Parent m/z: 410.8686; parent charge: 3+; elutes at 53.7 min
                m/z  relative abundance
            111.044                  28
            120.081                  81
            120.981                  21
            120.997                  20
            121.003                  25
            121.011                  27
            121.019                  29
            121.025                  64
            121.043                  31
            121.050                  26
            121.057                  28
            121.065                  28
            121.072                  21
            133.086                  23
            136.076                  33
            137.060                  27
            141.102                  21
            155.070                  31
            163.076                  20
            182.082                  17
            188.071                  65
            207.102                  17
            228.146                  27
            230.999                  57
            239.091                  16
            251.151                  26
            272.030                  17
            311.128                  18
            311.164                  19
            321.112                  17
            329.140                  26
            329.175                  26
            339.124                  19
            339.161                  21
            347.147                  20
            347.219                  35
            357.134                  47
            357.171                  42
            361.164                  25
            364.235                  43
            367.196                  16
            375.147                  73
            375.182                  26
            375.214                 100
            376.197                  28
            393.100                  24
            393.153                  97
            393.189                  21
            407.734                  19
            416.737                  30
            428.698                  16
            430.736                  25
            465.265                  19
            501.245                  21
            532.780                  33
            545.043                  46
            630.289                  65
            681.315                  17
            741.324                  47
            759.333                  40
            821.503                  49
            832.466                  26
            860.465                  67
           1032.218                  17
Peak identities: 120.081 -> Imm-F, 136.076 -> Imm-Y, 182.082 -> y(1), 228.146 -> b(2), 347.219 -> a(3), 357.171 -> b(6)-NH3 2+, 375.214 -> b(3), 428.698 -> y(6) 2+, 501.245 -> y(3), 630.289 -> y(4), 741.324 -> y(5)-H2O, 759.333 -> y(5)
Candidates: {"RAFPEERYY": "confident, 99%"}
Modifications: none; Chemical formula: C57H79N15O16; Explained intensity: 25%; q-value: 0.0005; Organism: Homo sapiens; Order not shown by the fragments: R1-A2, R7-Y8

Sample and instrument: The origin of the sample is Homo sapiens. Conditions of this sample: material: primary tumor tissue (large intestine); clinical group: colorectal adenocarcinoma; extract: HLA class I peptides (W6/32 immunoprecipitation). Protease: none. Measured on Orbitrap Ascend.